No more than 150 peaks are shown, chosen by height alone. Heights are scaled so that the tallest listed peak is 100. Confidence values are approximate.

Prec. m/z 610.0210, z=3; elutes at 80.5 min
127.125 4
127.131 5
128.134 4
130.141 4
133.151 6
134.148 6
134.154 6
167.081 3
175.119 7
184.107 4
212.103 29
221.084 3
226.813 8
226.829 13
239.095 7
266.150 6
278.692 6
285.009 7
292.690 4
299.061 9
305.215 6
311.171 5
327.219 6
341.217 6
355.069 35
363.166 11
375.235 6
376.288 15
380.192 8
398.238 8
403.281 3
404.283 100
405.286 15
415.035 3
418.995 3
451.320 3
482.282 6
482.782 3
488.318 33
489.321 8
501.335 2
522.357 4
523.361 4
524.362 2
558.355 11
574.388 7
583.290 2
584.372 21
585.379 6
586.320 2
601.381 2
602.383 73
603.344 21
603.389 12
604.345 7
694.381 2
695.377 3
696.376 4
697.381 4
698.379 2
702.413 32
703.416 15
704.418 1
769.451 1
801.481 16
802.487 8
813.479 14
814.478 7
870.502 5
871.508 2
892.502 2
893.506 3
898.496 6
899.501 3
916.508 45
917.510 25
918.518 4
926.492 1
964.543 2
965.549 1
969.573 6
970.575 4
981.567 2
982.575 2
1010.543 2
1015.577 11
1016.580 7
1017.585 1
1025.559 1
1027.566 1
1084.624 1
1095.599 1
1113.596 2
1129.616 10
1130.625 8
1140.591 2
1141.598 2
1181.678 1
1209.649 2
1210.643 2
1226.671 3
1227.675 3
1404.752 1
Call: (+304.21)-VPTPNVS(+27.99)VVDLTVR, probability 0.90
Chemical formula: C75[13C]7H139N19[15N]2O25 | Precursor error: -0.8 ppm | Matched intensity: 73% | Bond coverage: 12 of 13 | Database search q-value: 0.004
Fragment assignments: y1 175.119 | y3 375.235 | y4 488.318 | y5 603.344 | y6 702.413 | y7 801.481 | y8 916.508 | y9 1015.577 | y10 1129.616 | y11 1226.671 | b1 404.283 | b2 501.335 | b3 602.383 | b5 813.479 | b7 1027.566 | y5-NH3 586.320 | y8-H2O 898.496 | y11-NH3 1209.649 | b3-H2O 584.372 | b7-NH3 1010.543 | a1 376.288 | a3 574.388 | int. PN-CO 184.107 | int. PN 212.103 | int. PNV 311.171 | tag ion 305.215 | tag reporter 127.125 | tag reporter 127.131 | tag reporter 128.134 | tag reporter 130.141 | tag reporter 133.151 | tag reporter 134.148 | tag reporter 134.154 | b1 13C 405.286 | y4 13C 489.321 | b3-H2O 13C 585.379 | b3 13C 603.389 | y5 13C 604.345 | y6 13C 703.416 | y6 13C2 704.418 | y7 13C 802.487 | b5 13C 814.478 | y8-H2O 13C 899.501 | y8 13C 917.510 | y8 13C2 918.518 | y9 13C 1016.580 | y9 13C2 1017.585 | y10 13C 1130.625 | y11-NH3 13C 1210.643 | y11 13C 1227.675

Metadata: The digesting enzyme was trypsin. The mass spectrometer was Orbitrap Fusion Lumos.